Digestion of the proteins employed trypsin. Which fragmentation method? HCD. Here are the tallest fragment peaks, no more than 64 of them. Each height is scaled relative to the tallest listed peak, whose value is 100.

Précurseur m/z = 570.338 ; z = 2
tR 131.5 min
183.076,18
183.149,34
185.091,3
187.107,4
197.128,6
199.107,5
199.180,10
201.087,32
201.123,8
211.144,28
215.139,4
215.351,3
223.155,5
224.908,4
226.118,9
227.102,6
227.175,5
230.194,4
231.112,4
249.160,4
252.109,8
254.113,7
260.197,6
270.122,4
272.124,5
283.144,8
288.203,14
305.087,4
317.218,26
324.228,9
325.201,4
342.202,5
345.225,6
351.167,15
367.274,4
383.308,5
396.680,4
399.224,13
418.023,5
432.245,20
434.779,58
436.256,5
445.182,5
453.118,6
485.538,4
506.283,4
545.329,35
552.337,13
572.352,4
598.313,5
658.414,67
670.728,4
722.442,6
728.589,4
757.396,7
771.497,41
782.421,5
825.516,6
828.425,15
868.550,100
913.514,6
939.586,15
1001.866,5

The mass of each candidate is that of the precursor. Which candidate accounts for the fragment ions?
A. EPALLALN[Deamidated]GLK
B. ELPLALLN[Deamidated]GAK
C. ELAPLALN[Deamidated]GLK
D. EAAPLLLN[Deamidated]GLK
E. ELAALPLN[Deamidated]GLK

D fits best.

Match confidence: 0.99
Fragment annotation: [(260.20, "y2"), (317.22, "y3"), (432.25, "y4"), (545.33, "y5"), (658.41, "y6"), (771.50, "y7"), (868.55, "y8"), (434.78, "y8^2"), (939.59, "y9"), (201.09, "b2"), (272.12, "b3"), (183.08, "b2-H2O"), (254.11, "b3-H2O"), (351.17, "b4-H2O"), (183.15, "PL-CO internal"), (199.18, "LL-CO internal"), (211.14, "PL internal"), (227.18, "LL internal"), (324.23, "PLL internal"), (342.20, "LLN[Deamidated] internal"), (399.22, "LLN[Deamidated]G internal"), (552.34, "PLLLN[Deamidated] internal")]